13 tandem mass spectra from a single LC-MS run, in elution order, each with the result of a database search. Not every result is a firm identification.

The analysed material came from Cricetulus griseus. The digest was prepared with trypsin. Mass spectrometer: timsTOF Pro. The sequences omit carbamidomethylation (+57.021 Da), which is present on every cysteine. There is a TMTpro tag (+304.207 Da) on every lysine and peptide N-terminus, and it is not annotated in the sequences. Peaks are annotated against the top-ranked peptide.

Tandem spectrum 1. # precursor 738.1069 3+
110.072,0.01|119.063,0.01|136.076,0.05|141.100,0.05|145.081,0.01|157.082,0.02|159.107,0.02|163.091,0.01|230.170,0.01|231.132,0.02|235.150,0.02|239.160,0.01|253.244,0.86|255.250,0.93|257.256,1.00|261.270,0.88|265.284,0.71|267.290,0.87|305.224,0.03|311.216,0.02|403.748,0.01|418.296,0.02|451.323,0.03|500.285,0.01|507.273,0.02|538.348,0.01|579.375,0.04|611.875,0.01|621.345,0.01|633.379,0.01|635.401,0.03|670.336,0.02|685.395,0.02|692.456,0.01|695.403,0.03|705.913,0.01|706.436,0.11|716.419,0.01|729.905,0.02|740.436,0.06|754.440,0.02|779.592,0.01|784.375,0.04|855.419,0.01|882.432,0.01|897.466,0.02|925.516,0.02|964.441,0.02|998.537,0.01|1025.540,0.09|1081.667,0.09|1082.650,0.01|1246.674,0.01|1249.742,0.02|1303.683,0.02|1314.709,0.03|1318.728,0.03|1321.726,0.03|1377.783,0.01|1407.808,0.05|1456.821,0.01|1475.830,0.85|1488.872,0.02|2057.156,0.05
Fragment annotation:
706.436	y4
1081.667	b4
1407.808	b8
451.323	y1
695.403	b8-H2O 2+
1249.742	b6
1488.872	b9-H2O
538.348	y2
1246.674	y10
What it could be:
  QKTDPAASVPASK	very likely, 90%
Calculated monoisotopic mass: 2211.3045 Da
Error: -2.5 ppm

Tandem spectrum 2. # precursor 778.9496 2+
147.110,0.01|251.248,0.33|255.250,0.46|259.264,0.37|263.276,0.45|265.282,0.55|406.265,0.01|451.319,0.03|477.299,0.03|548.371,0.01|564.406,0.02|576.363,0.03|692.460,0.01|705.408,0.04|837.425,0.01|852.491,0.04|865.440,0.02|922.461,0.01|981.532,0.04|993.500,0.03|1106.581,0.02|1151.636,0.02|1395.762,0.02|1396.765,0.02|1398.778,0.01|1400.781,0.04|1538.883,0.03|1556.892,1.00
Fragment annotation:
1556.892	p
705.408	b4
852.491	y5
981.532	y6
993.500	b7
576.363	b3
451.319	y1
477.299	b2
564.406	y2
1151.636	y8
1106.581	b8
865.440	b5
692.460	y4
922.461	b6
406.265	b1
548.371	a3
What it could be:
  TAVECGALK	very likely, 90%
Calculated monoisotopic mass: 1555.8889 Da
Error: -2.7 ppm

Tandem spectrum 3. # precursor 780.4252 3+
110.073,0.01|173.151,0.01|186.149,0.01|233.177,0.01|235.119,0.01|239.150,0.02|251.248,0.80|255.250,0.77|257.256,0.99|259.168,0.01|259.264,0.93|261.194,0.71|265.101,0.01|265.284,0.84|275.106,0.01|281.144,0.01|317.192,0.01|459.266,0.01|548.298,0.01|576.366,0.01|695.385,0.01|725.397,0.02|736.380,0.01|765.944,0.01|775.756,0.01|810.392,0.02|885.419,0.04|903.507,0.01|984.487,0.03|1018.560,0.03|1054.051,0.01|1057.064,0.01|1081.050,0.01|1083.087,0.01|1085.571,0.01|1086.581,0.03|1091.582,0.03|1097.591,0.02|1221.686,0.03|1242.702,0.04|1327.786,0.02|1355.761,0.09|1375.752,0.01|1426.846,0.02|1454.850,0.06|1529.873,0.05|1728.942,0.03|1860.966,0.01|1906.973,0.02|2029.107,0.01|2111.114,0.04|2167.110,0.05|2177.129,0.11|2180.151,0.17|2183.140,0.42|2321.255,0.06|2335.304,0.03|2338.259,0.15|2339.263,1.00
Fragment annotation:
2339.263	p
1355.761	b6
1454.850	b7
1529.873	y7
885.419	y4
1242.702	b5
1728.942	b9
984.487	y5
1426.846	a7
725.397	y3
1327.786	a6
810.392	b4
1097.591	y6
548.298	b2
What it could be:
  NEFDKLVCNCK	very likely, 90%
Calculated monoisotopic mass: 2338.2595 Da
Error: -2.5 ppm

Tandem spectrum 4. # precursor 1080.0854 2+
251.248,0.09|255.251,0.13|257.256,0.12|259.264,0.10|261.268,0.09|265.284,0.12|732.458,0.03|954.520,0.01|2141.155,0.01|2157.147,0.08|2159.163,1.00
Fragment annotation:
2159.163	p
732.458	b4
954.520	y5
What it could be:
  LSQVPDNFPDYQK	toss-up, 60%
  other	toss-up, 40%

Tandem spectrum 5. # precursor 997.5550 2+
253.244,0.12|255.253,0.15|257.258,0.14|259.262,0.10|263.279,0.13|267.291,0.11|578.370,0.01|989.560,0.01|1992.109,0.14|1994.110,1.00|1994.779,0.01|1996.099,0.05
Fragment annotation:
1994.110	p
What it could be:
  YSNLEVEYLQK	toss-up, 60%
  other	toss-up, 40%

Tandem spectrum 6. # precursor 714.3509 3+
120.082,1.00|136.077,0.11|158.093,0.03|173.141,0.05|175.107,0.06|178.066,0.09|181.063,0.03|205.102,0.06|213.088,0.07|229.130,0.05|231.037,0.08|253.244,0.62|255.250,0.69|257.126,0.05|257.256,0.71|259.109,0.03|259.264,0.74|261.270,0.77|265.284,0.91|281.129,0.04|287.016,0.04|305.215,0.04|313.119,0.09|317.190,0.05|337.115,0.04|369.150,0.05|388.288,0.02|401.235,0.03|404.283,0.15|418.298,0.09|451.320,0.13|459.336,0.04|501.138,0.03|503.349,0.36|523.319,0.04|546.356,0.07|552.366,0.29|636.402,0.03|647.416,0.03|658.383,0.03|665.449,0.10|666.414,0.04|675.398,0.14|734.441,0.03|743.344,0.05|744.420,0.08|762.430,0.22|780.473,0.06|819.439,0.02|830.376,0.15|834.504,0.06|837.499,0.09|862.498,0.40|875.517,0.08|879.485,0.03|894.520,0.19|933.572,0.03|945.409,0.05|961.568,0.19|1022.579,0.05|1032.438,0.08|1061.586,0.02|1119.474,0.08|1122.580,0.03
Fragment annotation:
120.082	imm(F)
762.430	b4
830.376	y7
675.398	b3
136.077	imm(Y)
418.298	b1
875.517	b5
744.420	b4-H2O
1119.474	y10
1032.438	y9
546.356	b2
945.409	y8
1022.579	b6
743.344	y6
305.215	whole tag
158.093	y1-NH3
What it could be:
  LQESLFSSDSGFSNYR	near certain, 99%
Calculated monoisotopic mass: 2140.0398 Da
Error: -4.1 ppm
Species: Cricetulus griseus

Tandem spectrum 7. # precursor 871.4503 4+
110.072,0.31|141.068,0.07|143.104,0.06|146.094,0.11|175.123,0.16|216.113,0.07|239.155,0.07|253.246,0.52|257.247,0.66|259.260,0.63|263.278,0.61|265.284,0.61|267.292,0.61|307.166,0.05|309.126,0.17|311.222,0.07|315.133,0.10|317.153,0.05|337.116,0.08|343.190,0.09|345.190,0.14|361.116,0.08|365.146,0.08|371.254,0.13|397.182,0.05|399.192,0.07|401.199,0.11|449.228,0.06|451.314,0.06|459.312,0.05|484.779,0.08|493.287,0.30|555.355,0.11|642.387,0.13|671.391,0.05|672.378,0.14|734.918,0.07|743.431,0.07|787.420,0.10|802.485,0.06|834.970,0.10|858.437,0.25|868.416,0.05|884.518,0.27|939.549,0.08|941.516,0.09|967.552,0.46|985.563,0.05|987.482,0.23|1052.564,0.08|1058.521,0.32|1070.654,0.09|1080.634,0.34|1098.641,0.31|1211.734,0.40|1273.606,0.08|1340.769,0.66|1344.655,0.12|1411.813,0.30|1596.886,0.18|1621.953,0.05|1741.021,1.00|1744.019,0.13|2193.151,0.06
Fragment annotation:
1340.769	b9
967.552	b6-H2O
1211.734	b8
1080.634	b7-H2O
1058.521	y9
1098.641	b7
110.072	imm(H)
1411.813	b10
493.287	b6 2+
884.518	b5
858.437	y7
987.482	y8
1596.886	b12
672.378	y5
642.387	b3
1344.655	y12
555.355	b2
1070.654	a7
1273.606	y11
734.918	b11 2+
2193.151	b18-NH3
985.563	b6
What it could be:
  IHSIETLLEAGQAQNTQASQAEADQQQIR	near certain, 99%
Calculated monoisotopic mass: 3481.7722 Da
Error: -0.0 ppm

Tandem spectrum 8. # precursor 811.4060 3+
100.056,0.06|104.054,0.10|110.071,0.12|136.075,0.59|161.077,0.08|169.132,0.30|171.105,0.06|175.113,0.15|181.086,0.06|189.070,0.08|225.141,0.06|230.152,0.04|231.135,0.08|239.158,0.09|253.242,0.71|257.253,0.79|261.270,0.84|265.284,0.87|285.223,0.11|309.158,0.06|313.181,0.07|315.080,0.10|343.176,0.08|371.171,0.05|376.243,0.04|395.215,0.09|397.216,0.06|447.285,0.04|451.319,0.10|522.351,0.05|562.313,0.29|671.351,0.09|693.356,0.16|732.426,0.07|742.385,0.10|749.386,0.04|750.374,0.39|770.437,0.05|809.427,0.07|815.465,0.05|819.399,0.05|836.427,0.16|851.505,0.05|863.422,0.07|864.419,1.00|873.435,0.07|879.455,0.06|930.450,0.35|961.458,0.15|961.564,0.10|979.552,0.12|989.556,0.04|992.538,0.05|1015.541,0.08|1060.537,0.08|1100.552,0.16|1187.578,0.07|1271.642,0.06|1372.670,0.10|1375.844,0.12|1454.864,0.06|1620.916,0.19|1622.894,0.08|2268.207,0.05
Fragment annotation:
864.419	b6
136.075	imm(Y)
750.374	b5
930.450	y8
562.313	b3
1100.552	y10
836.427	a6
693.356	b4
961.458	b7
1372.670	y13
742.385	y6
104.054	imm(M)
671.351	y5
1060.537	b8
873.435	y7
1187.578	y11
447.285	b2
What it could be:
  AADMGNPVGQSGLGMAYLYGR	near certain, 99%
Calculated monoisotopic mass: 2431.1949 Da
Error: +0.5 ppm
Species: Cricetulus griseus

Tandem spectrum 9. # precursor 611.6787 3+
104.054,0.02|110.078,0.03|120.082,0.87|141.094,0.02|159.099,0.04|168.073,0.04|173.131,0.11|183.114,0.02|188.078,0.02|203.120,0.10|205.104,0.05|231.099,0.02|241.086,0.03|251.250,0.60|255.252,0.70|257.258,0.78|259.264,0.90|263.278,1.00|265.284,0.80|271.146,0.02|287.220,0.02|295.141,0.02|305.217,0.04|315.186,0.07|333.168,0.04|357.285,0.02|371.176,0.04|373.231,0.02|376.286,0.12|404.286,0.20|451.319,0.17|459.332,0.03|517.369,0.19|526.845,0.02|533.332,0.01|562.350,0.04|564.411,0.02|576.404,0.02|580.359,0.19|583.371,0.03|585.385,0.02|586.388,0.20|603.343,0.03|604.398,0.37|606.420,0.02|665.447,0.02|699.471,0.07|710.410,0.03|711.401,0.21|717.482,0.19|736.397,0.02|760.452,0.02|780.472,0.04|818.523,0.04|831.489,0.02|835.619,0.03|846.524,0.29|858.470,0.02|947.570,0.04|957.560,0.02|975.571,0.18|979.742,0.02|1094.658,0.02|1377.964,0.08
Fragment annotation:
120.082	imm(F)
604.398	b3
846.524	b5
711.401	y3
586.388	b3-H2O
404.286	b1
517.369	b2
717.482	b4
580.359	y2
975.571	b6
451.319	y1
376.286	a1
699.471	b4-H2O
562.350	y2-H2O
947.570	a6
576.404	a3
858.470	y4
104.054	imm(M)
957.560	b6-H2O
What it could be:
  VISLEEFMEK	near certain, 99%
Calculated monoisotopic mass: 1832.0251 Da
Error: -5.9 ppm
Species: Cricetulus griseus

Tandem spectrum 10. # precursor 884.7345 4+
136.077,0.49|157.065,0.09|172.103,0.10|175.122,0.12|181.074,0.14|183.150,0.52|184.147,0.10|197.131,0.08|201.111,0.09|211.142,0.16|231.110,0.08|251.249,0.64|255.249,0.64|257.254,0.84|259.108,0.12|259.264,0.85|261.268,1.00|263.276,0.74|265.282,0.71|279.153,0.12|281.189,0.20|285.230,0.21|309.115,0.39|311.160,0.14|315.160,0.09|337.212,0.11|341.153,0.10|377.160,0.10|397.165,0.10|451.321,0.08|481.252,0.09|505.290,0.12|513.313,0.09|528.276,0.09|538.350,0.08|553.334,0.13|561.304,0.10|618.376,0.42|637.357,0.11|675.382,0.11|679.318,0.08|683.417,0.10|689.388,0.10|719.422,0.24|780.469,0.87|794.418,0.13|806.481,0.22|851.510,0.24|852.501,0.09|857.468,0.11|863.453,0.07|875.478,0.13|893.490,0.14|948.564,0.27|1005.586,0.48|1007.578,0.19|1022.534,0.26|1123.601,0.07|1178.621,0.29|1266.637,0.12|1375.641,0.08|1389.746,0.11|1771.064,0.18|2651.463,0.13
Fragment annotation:
780.469	y8
1005.586	y11
618.376	b3
1178.621	b9
948.564	y10
1022.534	b7
719.422	b4
851.510	y9
893.490	b6
875.478	b6-H2O
553.334	int(PLLQT)
175.122	y1
505.290	b2
683.417	y7
513.313	y5
What it could be:
  AELTSSEVGLPLLQTQGLQCTGPAPGLAVAPR	very likely, 90%
Calculated monoisotopic mass: 3534.9041 Da
Error: +1.4 ppm
Species: Cricetulus griseus

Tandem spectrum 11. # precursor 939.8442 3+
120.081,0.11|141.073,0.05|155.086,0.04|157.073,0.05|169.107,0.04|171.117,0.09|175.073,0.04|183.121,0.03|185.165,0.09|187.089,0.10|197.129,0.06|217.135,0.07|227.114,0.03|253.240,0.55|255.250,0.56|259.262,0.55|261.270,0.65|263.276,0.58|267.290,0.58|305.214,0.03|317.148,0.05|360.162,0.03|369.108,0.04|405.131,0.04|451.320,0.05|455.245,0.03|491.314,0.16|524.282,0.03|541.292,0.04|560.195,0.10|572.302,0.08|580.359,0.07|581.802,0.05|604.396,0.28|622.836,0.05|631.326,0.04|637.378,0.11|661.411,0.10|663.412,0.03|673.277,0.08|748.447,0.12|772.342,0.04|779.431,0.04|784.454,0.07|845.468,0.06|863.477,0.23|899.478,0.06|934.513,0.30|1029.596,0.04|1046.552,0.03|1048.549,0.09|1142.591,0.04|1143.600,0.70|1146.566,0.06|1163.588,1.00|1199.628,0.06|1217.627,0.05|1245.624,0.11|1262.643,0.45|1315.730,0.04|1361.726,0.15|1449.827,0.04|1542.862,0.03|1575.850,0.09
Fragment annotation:
1163.588	b9
1143.600	y7
1262.643	b10
934.513	b7
604.396	b3
863.477	b6
491.314	b2
1361.726	b11
748.447	b5
637.378	y3
1245.624	b10-NH3
120.081	imm(F)
661.411	b4
1575.850	b13
1048.549	b8
572.302	y7 2+
580.359	y2
784.454	y4
1146.566	b9-NH3
845.468	b6-H2O
197.129	int(VP)
899.478	y5
451.320	y1
1046.552	y6
305.214	whole tag
What it could be:
  SVLGSDANDVVITVPFDFGEK	near certain, 99%
Calculated monoisotopic mass: 2816.5093 Da
Error: +0.5 ppm
Species: Cricetulus griseus

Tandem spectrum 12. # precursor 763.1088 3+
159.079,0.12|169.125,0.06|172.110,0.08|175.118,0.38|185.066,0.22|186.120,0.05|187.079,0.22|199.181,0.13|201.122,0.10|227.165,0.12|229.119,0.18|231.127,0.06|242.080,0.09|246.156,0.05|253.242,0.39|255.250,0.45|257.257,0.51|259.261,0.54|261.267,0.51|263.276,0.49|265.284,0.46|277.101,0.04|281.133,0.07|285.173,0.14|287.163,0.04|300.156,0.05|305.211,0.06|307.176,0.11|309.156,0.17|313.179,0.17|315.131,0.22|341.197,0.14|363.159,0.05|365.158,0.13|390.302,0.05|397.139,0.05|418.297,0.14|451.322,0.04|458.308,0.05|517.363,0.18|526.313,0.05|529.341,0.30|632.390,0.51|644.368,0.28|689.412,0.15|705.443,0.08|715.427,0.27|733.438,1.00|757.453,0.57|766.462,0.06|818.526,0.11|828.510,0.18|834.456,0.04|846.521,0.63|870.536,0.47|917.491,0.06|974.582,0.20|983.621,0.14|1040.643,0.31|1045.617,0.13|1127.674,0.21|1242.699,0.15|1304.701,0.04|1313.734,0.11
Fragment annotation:
733.438	b4
846.521	b5
757.453	y7
632.390	b3
870.536	y8
175.118	y1
1040.643	y10
529.341	y5
644.368	y6
715.427	b4-H2O
315.131	int(QAD)
1127.674	y11
974.582	b6
229.119	int(LD)
828.510	b5-H2O
517.363	b2
1242.699	y12
418.297	b1
983.621	y9
1045.617	b7
1313.734	y13
818.526	a5
201.122	int(LD-CO)
705.443	a4
305.211	whole tag
458.308	y4
300.156	int(LDA)
246.156	y2
390.302	a1
1304.701	b10
What it could be:
  LVDTLQADSGLLLDALVAR	near certain, 99%
Calculated monoisotopic mass: 2286.3120 Da
Error: -3.2 ppm

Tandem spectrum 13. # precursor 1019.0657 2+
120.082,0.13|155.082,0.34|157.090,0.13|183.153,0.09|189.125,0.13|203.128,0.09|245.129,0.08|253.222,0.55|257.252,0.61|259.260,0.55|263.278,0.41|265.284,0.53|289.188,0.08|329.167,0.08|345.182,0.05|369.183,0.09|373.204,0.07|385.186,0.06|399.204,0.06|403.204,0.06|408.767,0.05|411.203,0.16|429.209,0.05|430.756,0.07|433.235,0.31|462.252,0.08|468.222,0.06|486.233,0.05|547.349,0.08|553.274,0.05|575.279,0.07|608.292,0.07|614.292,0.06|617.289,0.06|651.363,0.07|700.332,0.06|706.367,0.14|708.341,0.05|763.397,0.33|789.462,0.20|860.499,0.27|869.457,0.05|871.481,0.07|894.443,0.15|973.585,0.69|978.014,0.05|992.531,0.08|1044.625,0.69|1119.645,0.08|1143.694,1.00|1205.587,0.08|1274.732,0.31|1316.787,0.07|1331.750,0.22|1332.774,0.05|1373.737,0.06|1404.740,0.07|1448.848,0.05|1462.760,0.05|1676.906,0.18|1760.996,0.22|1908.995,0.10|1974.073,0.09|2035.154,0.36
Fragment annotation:
1143.694	b8
1044.625	b7
973.585	b6
155.082	int(GP)
763.397	y8
1274.732	b9
860.499	b5
1331.750	b10
789.462	b4
1676.906	b13
894.443	y9
706.367	y7
189.125	y2
120.082	imm(F)
245.129	int(PF)
547.349	b2
462.252	y5
575.279	int(PFTTAG)
385.186	int(VMGP)
What it could be:
  IEIEAIAVMGPFTTAGL	near certain, 99%
Calculated monoisotopic mass: 2036.1189 Da
Error: -1.0 ppm
Species: Cricetulus griseus